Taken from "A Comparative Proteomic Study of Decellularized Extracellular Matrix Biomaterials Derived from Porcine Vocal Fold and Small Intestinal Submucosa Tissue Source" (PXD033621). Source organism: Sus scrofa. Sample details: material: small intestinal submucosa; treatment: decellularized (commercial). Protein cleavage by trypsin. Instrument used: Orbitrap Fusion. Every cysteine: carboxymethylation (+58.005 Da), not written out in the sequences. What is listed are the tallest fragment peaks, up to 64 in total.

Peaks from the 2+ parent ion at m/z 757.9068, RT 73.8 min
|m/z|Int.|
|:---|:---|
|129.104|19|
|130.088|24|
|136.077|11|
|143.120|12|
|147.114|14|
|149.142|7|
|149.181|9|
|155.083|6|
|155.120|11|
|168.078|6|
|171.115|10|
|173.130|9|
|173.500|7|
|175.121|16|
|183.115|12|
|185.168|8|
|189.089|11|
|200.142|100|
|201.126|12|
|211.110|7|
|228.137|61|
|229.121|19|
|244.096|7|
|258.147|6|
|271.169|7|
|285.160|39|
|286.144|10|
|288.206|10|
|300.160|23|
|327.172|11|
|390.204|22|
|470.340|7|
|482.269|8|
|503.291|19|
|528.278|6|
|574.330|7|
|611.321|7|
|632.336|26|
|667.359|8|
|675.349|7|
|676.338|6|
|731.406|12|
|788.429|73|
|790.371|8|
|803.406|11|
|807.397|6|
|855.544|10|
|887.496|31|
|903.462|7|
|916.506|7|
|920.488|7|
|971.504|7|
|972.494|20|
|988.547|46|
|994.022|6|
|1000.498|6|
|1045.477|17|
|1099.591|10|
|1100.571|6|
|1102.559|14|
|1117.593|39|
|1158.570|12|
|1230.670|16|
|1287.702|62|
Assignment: NIGLETVGVEINEK [99%]
Theoretical neutral mass: 1513.7988 Da
Error: +0.2 ppm
Share of listed intensity explained: 71%
Cleavages seen: 11 of 13
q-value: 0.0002
Order not shown by the fragments: N1-I2, N12-E13
Labelled peaks:
- 147.114: y1
- 390.204: y3
- 503.291: y4
- 632.336: y5
- 731.406: y6
- 788.429: y7
- 887.496: y8
- 988.547: y9
- 1117.593: y10
- 1230.670: y11
- 1287.702: y12
- 228.137: b2
- 285.160: b3
- 129.104: y1-H2O
- 130.088: y1-NH3
- 258.147: y2-H2O
- 1099.591: y10-H2O
- 1100.571: y10-NH3
- 211.110: b2-NH3
- 611.321: b6-NH3
- 200.142: a2
- 143.120: internal IG-CO
- 171.115: internal IG
- 173.130: internal TV-CO
- 183.115: internal TV-H2O
- 201.126: internal TV
- 229.121: internal VE
- 244.096: internal NE
- 286.144: internal GVE
- 300.160: internal GLE